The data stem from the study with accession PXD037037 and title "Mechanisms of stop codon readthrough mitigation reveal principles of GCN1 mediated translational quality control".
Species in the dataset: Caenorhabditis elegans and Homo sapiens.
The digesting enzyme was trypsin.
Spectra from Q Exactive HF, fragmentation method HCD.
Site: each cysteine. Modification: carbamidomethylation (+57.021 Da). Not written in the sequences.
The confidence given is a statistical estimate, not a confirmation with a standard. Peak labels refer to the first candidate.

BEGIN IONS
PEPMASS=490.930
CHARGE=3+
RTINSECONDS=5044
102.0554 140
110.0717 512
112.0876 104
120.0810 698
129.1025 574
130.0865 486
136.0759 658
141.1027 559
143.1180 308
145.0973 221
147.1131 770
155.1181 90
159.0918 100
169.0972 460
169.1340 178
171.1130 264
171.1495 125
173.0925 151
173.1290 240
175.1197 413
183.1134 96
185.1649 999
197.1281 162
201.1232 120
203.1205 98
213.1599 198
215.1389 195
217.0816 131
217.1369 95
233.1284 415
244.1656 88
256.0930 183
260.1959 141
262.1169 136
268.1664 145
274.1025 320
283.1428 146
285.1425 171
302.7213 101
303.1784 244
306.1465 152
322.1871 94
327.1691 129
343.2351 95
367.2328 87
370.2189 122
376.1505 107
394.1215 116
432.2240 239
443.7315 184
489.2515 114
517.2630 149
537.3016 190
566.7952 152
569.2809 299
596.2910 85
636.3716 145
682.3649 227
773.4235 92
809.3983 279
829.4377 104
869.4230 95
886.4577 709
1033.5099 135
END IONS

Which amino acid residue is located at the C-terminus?
Arginine (R).

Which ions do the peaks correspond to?
175.1197 y(1) +R, 303.1784 y(2) +Q, 432.2240 y(3) +E, 569.2809 y(4) +H, 285.1425 y(4)++, 682.3649 y(5) +I, 829.4377 y(6) +F, 886.4577 y(7) +G, 443.7315 y(7)++, 213.1599 b(2) +LV, 869.4230 y(7)-NH3, 185.1649 a(2), 256.0930 internal-GDT-H2O, 274.1025 internal-GDT, 102.0554 immonium E, 110.0717 immonium H, 112.0876 immonium R-NH3, 120.0810 immonium F

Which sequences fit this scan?
LVGDTVGFIHEQR [0.99]